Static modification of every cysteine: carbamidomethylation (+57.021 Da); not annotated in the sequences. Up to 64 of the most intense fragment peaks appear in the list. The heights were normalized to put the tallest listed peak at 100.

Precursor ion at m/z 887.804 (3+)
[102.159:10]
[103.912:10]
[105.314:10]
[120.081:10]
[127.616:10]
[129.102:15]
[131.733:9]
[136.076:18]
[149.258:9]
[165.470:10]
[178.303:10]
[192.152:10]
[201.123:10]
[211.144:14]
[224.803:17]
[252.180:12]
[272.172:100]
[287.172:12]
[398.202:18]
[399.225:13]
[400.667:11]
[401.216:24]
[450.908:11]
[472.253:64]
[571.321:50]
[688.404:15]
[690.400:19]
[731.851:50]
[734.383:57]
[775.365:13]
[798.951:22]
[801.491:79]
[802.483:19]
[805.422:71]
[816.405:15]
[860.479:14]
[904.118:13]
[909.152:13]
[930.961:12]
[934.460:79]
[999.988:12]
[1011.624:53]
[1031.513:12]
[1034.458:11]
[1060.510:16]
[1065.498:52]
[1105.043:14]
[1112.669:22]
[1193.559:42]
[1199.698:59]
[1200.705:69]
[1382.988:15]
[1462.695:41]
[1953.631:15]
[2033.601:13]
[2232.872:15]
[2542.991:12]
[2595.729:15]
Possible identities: {"KPSVLYLPLTSPTAQMEAYVAEPR": "99%"}
Modifications: none | Elemental formula: C121H193N29O36S | Monoisotopic mass: 2660.3884 Da | Share of listed intensity explained: 73% | Backbone bonds with an ion: 14 of 23 | From protein: NHS-like protein 2 (NHSL2, Q5HYW2) | Taxon: Homo sapiens | Measured neutral mass: 2660.390 Da | Residues the ladder does not order: K1-Y6, P8-L9, P12-A14, P23-R24
Fragment assignments:
y2	272.172
b7	801.491
y8	934.460
y7	805.422
b11 iso1	1200.705
y4	472.253
b11	1199.698
y6	734.383
b9	1011.624
y9	1065.498
y13++	731.851
y5	571.321
y10	1193.559
y13	1462.695
y3	401.216
b15++	798.951
b10	1112.669
b13-H2O++	690.400
int. PTAQ	398.202
imm Y	136.076
y19-NH3++	1060.510
b6	688.404
int. LP	211.144
int. PLTS	399.225
y14++	775.365
y17++	930.961

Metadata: This sample is of Homo sapiens origin. Digestion was done with trypsin. Fragmentation was done with HCD.